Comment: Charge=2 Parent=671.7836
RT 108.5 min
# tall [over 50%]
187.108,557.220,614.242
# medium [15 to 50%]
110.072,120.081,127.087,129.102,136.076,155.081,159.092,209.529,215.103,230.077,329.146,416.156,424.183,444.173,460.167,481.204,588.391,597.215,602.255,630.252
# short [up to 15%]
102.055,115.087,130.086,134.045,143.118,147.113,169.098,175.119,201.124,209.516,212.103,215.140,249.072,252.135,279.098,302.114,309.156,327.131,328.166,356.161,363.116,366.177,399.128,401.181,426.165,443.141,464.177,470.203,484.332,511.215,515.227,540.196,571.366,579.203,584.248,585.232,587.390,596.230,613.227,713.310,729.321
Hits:
1) DVNDWVGPPNDN(deam) | more likely than not, 80%
2) DVNDWVGPPN(deam)DN | less likely, 20%
Matched peaks (best match): 127.09 (internal GP-CO), 134.05 (y1), 155.08 (internal GP), 159.09 (imm W), 187.11 (a2), 212.10 (internal PN), 215.10 (b2), 230.08 (internal ND), 249.07 (y2), 252.14 (internal GPP), 302.11 (internal DW), 309.16 (internal PPN), 327.13 (internal PND), 329.15 (b3), 363.12 (y3), 366.18 (internal GPPN), 401.18 (internal DWV), 416.16 (internal NDW), 424.18 (internal PPND), 426.17 (b4-H2O), 443.14 (y4-NH3), 444.17 (b4), 460.17 (y4), 515.23 (internal VNDW), 540.20 (y5-NH3), 557.22 (y5), 596.23 (y6-H2O), 597.22 (y6-NH3), 602.26 (a5), 613.23 (b5-NH3), 614.24 (y6), 630.25 (b5), 713.31 (y7), 729.32 (b6)

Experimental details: In terms of species, the sample is from Homo sapiens. Fragmentation | HCD.